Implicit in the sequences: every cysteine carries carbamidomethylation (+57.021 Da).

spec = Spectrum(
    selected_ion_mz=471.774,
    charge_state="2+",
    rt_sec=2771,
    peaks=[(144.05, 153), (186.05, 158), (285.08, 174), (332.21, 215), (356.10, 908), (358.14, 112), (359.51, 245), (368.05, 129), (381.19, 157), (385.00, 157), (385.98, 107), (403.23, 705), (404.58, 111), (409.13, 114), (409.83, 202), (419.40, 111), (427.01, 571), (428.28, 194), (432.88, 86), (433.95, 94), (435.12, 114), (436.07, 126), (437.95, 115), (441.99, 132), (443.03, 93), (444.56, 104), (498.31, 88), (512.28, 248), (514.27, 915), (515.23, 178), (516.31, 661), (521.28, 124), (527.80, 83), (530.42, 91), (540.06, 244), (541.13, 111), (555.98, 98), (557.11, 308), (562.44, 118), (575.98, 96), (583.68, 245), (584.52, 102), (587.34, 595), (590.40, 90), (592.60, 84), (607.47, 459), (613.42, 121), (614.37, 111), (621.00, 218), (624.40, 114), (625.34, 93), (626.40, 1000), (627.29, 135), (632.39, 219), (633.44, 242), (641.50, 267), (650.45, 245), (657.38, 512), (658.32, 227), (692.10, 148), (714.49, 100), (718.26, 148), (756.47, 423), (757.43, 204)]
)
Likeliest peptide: [Gln->pyro-Glu]-QLMALAGKK
Estimated confidence: 0.98
PTMs: cyclisation to pyroglutamate on the N-terminus
Chemical formula: C42H75N11O11S
Bond coverage: 4 of 8
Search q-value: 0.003
Residues the ladder does not order: Q1-M3, G7-K9
Interpreted peaks:
356.10	b3
403.23	y4
516.31	y5
587.34	y6
427.01	b4
332.21	y3
409.13	b4-H2O

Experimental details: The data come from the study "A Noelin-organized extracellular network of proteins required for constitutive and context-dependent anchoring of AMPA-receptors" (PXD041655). The study covers Mus musculus and Rattus norvegicus. The study asks how secreted Noelin (olfactomedin) proteins organize an extracellular network that anchors AMPA-type glutamate receptors. Solubilized brain membrane fractions from wild-type and Noelin knockout mice were affinity-purified with antibodies against Noelin-1, a His tag or the AMPA receptor subunits GluA1-4, and the co-purified proteins were identified by mass spectrometry. Experimental condition: method: Orbitrap Elite, nanoLC-MS/MS, CID top-10, positive; genotype: wild type; treatment: affinity purification with anti-GluA1-4 antibody mix. The protease used was trypsin. Spectra were acquired by CID fragmentation. Fragments were measured at unit resolution, so match them within 0.5 m/z.